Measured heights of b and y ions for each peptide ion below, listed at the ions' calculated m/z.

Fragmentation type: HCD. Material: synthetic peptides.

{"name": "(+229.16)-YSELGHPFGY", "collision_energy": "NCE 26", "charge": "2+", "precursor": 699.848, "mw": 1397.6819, "masses": [386.171, 393.234, 458.740, 483.224, 507.266, 580.801, 609.308, 620.283, 722.392, 779.414, 790.388, 916.473, 1006.463], "heights": [4, 2, 30, 67, 9, 31, 32, 1, 8, 32, 3, 100, 1], "ann": ["y3", "b1", "b6 2+", "y4", "b7 2+", "b8 2+", "b3", "y5", "b4", "b5", "y7", "b6", "y9"]}

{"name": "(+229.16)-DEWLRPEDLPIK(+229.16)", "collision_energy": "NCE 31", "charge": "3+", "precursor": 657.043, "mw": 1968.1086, "masses": [293.710, 345.197, 376.276, 465.256, 474.240, 489.360, 578.303, 586.413, 635.817, 655.406, 660.319, 692.359, 699.497, 740.885, 748.445, 773.403, 797.427, 812.967, 814.524, 1040.619, 1270.627], "heights": [5, 8, 8, 20, 5, 3, 9, 21, 100, 1, 5, 16, 38, 1, 8, 4, 4, 14, 4, 10, 1], "ann": ["y3 2+", "b1", "y1", "b5 2+", "b2", "y2", "b7 2+", "y3", "b8 2+", "y9 2+", "b3", "b9 2+", "y4", "b10 2+", "y10 2+", "b4", "b11 2+", "y11 2+", "y5", "y7", "b8"]}

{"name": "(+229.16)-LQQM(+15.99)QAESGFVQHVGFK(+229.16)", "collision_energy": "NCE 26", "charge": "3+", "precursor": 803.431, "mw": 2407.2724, "masses": [343.254, 376.276, 408.750, 471.313, 472.779, 522.314, 523.344, 580.366, 595.848, 599.371, 624.359, 667.875, 679.434, 732.396, 746.407, 767.914, 816.493, 865.430, 874.465, 914.964, 943.475, 944.552, 945.503, 1017.009, 1033.520, 1043.620, 1074.545, 1161.577, 1218.599, 1365.667, 1464.735, 1592.794], "heights": [11, 22, 30, 4, 9, 7, 11, 100, 4, 4, 4, 11, 43, 2, 9, 2, 33, 50, 7, 46, 9, 13, 11, 7, 4, 4, 11, 4, 9, 9, 11, 9], "ann": ["b1", "y1", "y5 2+", "b2", "y6 2+", "y7 2+", "y2", "y3", "y8 2+", "b3", "y9 2+", "y10 2+", "y4", "y11 2+", "b4", "y12 2+", "y5", "b13 2+", "b5", "b14 2+", "b15 2+", "y6", "b6", "b16 2+", "y16 2+", "y7", "b7", "b8", "b9", "b10", "b11", "b12"]}

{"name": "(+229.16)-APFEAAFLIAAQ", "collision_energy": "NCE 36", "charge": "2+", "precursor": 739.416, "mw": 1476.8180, "masses": [147.076, 218.114, 289.151, 301.207, 545.328, 674.371, 745.408, 816.445, 963.514, 1076.598, 1189.682], "heights": [51, 27, 7, 7, 4, 16, 27, 100, 76, 31, 6], "ann": ["y1", "y2", "y3", "b1", "b3", "b4", "b5", "b6", "b7", "b8", "b9"]}

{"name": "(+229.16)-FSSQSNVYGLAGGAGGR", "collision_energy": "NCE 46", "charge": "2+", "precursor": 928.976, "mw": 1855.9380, "masses": [175.119, 232.140, 289.162, 360.199, 377.239, 417.220, 464.271, 474.242, 545.279, 546.283, 551.303, 658.363, 679.361, 715.385, 766.393, 878.448, 880.436, 977.516, 979.505, 1091.559, 1142.568, 1178.591, 1199.589, 1393.682, 1480.714], "heights": [100, 10, 22, 21, 90, 18, 67, 29, 25, 2, 51, 8, 54, 24, 44, 19, 83, 8, 18, 5, 5, 6, 6, 3, 2], "ann": ["y1", "y2", "y3", "y4", "b1", "y5", "b2", "y6", "y7", "y12 2+", "b3", "y8", "b4", "y9", "b5", "y10", "b6", "y11", "b7", "y12", "b8", "y13", "b9", "y15", "y16"]}